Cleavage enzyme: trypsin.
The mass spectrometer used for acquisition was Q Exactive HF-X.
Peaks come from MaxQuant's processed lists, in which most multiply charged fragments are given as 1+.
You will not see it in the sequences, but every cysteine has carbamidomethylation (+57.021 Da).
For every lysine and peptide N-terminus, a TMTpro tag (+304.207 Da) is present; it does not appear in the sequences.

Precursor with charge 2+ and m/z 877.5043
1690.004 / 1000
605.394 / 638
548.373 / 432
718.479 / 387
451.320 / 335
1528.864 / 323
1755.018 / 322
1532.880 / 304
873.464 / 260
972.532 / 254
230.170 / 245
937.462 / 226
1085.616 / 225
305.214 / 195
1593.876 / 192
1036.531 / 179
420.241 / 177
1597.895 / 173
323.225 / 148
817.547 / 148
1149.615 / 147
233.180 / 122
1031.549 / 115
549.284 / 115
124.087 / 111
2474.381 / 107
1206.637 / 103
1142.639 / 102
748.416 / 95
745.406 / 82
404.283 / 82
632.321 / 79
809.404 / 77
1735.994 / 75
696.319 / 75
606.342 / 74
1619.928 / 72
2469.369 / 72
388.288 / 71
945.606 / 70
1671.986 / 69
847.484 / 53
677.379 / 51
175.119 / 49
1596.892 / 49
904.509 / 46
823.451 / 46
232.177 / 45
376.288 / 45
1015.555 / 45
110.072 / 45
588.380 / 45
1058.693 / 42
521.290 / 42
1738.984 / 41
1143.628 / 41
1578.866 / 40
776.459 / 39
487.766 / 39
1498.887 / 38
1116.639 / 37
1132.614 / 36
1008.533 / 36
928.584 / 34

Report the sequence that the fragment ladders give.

The 2+ precursor at m/z 877.5043 corresponds to a neutral mass of 1752.994 Da.

y series | from C-terminus | start H2O + H+ (19.018):
y1 451.320: +432.302 = K(+304.21)
y2 548.373: +97.053 = P
y3 605.394: +57.021 = G
y4 718.479: +113.085 = L/I
y5 817.547: +99.068 = V
y6 945.606: +128.059 = Q
y7 1058.693: +113.087 = L/I
Final y -> MH+: 695.31 = an unread stretch

With a proton (1.007) as the starting point, the b ladder from the N-terminus reads:
b1 420.241: +419.234 = D with the terminal +304.21
b2 549.284: +129.043 = E
b3 696.319: +147.035 = M(+15.99)
b4 809.404: +113.085 = L/I
b5 937.462: +128.058 = Q
b6 1036.531: +99.069 = V
b7 1149.615: +113.084 = L/I
b8 1206.637: +57.022 = G
Spacing between the final b ion and MH+ minus water: 529.35 = a gap (could be K(+304.21) + P, in either order)

DEM(+15.99)LQVLGPK is the matched peptide, and its calculated mass is 1752.994 Da. The masses do not tell L from I, so that choice is not read from the ladders.

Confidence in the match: 99%
Annotated peaks: y1 at 451.320; y2 at 548.373; y3 at 605.394; y4 at 718.479; y5 at 817.547; y6 at 945.606; y7 at 1058.693; b1 at 420.241; b2 at 549.284; b3 at 696.319; b4 at 809.404; b5 at 937.462; b6 at 1036.531; b7 at 1149.615; b8 at 1206.637; y6-NH3 at 928.584; b3-CH4SO at 632.321; b4-CH4SO at 745.406; b5-CH4SO at 873.464; b6-CH4SO at 972.532; b7-CH4SO at 1085.616; b8-CH4SO at 1142.639; a2 at 521.290; a6 at 1008.533; cleaved tag at 305.214